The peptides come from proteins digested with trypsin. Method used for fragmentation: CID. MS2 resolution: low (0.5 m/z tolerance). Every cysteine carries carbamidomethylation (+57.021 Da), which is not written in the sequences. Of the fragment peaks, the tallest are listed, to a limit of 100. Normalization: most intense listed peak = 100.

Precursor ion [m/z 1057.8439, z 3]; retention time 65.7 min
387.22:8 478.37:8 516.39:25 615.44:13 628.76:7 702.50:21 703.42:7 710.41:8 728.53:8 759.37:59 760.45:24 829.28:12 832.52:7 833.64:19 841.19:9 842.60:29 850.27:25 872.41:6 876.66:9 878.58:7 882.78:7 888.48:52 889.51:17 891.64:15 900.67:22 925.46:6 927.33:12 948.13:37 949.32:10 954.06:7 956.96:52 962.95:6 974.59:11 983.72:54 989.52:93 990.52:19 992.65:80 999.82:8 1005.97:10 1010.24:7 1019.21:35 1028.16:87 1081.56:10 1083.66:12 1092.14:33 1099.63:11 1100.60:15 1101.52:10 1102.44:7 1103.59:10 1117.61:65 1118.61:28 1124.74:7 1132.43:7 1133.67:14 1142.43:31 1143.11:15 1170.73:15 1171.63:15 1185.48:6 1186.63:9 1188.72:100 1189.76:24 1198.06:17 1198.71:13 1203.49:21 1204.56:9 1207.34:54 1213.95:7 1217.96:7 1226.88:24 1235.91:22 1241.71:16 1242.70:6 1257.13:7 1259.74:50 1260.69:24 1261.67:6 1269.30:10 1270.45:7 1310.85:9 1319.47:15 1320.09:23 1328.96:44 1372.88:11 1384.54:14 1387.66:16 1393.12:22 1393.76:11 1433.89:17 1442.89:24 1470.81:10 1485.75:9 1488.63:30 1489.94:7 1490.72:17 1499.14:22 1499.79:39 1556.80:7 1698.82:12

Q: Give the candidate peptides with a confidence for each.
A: GLDPNYHDSDSGETPLTLAAQTEGSVEVIR [99%]

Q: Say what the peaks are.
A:
ion	m/z
y(3)	387.22
y(4)	516.39
y(5)	615.44
y(6)	702.50
y(6) M+1	703.42
y(7)	759.37
y(7) M+1	760.45
y(16)-H2O²⁺	833.64
y(16)²⁺	842.60
y(8)	888.48
y(8) M+1	889.51
b(17)-H2O²⁺	891.64
b(17)²⁺	900.67
b(18)-H2O²⁺	948.13
b(18)²⁺	956.96
y(27)³⁺	962.95
b(19)-H2O²⁺	983.72
y(9)	989.52
y(9) M+1	990.52
b(19)²⁺	992.65
b(20)-H2O²⁺	1019.21
b(20)²⁺	1028.16
b(21)²⁺	1092.14
y(10)-H2O	1099.63
y(10)-NH3	1100.60
y(10)-NH3 M+1	1101.52
y(10)	1117.61
y(10) M+1	1118.61
b(22)-H2O²⁺	1133.67
b(22)²⁺	1142.43
y(11)	1188.72
y(11) M+1	1189.76
b(23)-H2O²⁺	1198.06
b(23)²⁺	1207.34
b(24)²⁺	1235.91
y(12)-H2O	1241.71
y(12)	1259.74
y(12) M+1	1260.69
b(26)²⁺	1328.96
y(13)	1372.88
b(13)	1387.66
b(27)²⁺	1393.12
b(28)-H2O²⁺	1433.89
b(28)²⁺	1442.89
b(14)	1488.63
b(29)²⁺	1499.14
b(16)	1698.82

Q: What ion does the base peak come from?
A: m/z: 1188.72 | Ion: y(11) | Description: the last 11 residues (AQTEGSVEVIR), charge 1+

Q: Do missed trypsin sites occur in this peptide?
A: Missed sites: 0.